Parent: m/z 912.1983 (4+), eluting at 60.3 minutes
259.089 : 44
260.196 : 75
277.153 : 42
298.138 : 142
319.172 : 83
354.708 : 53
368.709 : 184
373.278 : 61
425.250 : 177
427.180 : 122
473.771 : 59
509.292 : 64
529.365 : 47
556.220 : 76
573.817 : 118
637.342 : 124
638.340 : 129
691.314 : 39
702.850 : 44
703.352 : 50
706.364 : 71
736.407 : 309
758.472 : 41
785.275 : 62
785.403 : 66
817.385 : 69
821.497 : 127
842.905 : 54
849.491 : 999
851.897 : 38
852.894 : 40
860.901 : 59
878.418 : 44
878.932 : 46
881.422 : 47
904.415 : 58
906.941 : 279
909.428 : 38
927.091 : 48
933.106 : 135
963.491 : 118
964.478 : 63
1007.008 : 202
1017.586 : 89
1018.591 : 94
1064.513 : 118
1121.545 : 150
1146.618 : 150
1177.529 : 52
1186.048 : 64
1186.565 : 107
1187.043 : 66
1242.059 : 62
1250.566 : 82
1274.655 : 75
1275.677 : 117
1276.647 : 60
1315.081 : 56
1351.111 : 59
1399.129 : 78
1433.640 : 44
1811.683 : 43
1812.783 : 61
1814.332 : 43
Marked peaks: y2 +IK at 260.196 | y3 +L at 373.278 | y5 +GV at 529.365 | y8 +SAA at 758.472 | y14 at 1274.655 | y15++ +H at 706.364 | y17++ +GT at 785.403 | y18++ +D at 842.905 | y19++ +A at 878.418 | y20++ +G at 906.941 | y21++ +L at 963.491 | y22++ +S at 1007.008 | y23++ +D at 1064.513 | y24++ +N at 1121.545 | y25++ +E at 1186.048 | y27++ +EE at 1315.081 | y29++ +PA at 1399.129 | y29+++ at 933.106 | b5 at 637.342 | b5++ at 319.172 | b6 +V at 736.407 | b6++ at 368.709 | b7 +L at 849.491 | b7++ at 425.250 | b8++ +P at 473.771 | b9 +A at 1017.586 | b9++ at 509.292 | b10 +E at 1146.618 | b10++ at 573.817 | b11 +E at 1275.677 | b11++ at 638.340 | b12++ +E at 702.850 | b14++ +ND at 817.385 | b15++ +S at 860.901 | b22++ at 1186.565 | b24++ +GA at 1250.566 | y25-NH3++ at 1177.529 | b15-H2O++ at 851.897 | b24-NH3++ at 1242.059 | a7 at 821.497 | int EE at 259.089 | int PAE at 298.138 | int PAEE at 427.180 | int PAEEE at 556.220 | b12++ M+1 at 703.352 | b9 M+1 at 1018.591
First choice: LRHTEVLPAEEENDSLGADGTHGAGAMESAAGVLIK (confidence 0.99)
PTMs: none | Intensity explained: 86% | Bonds covered: 22 of 35 | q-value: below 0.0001 | Protein: Enhancer of mRNA-decapping protein 4 (EDC4, Q6P2E9) | Species: Homo sapiens | Stretches of unproven order: L1-E5, G20-T21, G23-A24, G25-E28, S29-A31, G32-V33, I35-K36

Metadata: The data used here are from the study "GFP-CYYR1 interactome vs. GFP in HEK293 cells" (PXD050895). The material is from Homo sapiens. Sample details: strain: HEK293; material: cell lysate; extract: GFP-Trap affinity pull-down. Proteolytic enzyme: trypsin. MS2 spectra: HCD, acquired on Q Exactive HF-X.